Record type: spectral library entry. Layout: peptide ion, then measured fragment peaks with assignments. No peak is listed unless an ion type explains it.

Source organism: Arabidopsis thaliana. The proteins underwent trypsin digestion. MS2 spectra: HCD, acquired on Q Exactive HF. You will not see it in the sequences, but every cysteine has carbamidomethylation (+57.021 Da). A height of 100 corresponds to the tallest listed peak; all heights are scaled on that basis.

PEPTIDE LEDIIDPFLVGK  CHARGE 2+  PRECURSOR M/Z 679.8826
<peaks>
- 102.055; 3.8 immonium E
- 120.081; 39.0 immonium F
- 129.102; 15.9 y1-18
- 130.086; 5.4 y1-17
- 147.113; 15.5 y1
- 201.123; 26.9 DI-28 internal
- 204.134; 24.3 y2
- 215.139; 69.2 a2
- 217.134; 53.3 PF-28 internal
- 227.174; 4.1 II internal
- 229.118; 16.3 DI internal
- 243.134; 59.8 b2
- 245.078; 4.8 ED internal
- 245.128; 26.9 PF internal
- 303.202; 22.2 y3
- 358.161; 100.0 b3
- 416.284; 5.3 y4
- 443.249; 21.4 a4
- 471.244; 8.1 b4
- 473.238; 5.7 IDPF internal
- 660.409; 73.3 y6
- 775.435; 36.9 y7
- 888.507; 56.6 y8
- 1001.597; 15.0 y9
- 1116.633; 38.0 y10
</peaks>
Confidence: 99%